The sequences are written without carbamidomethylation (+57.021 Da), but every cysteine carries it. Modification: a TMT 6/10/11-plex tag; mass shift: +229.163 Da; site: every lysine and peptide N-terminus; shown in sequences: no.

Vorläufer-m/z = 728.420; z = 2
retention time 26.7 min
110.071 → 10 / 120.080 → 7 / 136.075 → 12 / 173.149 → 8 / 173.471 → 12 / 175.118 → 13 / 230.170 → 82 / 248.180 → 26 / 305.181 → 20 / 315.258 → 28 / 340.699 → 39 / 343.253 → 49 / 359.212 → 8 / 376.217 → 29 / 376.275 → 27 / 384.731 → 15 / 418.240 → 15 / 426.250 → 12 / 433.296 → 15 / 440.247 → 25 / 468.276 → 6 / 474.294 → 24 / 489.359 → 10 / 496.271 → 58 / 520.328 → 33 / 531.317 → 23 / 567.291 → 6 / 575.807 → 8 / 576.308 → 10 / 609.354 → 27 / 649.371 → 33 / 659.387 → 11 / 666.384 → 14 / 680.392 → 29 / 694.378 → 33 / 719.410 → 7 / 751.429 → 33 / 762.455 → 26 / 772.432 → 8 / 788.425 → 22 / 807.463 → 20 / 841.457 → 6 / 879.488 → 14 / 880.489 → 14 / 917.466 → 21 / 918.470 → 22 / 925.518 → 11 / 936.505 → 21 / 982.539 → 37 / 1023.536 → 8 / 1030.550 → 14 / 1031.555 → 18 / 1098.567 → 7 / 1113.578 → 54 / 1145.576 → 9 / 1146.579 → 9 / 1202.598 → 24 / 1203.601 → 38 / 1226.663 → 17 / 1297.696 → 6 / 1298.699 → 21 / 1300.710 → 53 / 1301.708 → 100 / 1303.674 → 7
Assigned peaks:
136.075 → immonium Y
230.170 → whole tag
315.258 → a1+
343.253 → b1+
376.275 → y1+
433.296 → y2+
474.294 → b2+
520.328 → y3+
531.317 → b3+
649.371 → y4+
666.384 → a4+
694.378 → b4+
719.410 → prec-H2O++
762.455 → y5+
807.463 → b5+
925.518 → y6+
936.505 → b6+
982.539 → y7+
1023.536 → b7+
1113.578 → y8+
Leading candidate: IMGYIESGK
Certainty: good, 90%
Formula: C60[13C]8H112N12[15N]2O18S | Calculated monoisotopic mass: 1454.8209 Da | Intensity explained: 39% | Bond coverage: 8 of 8 | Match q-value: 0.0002 | From protein: aldehyde dehydrogenase (NAD(+)) (CTHT_0006570, G0RYG1) | Organism: Chaetomium thermophilum | Neutral mass: 1454.825 Da

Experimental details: Origin (species): Thermochaetoides thermophila. The protease here was trypsin. MS2 spectra: HCD, acquired on Q Exactive Plus.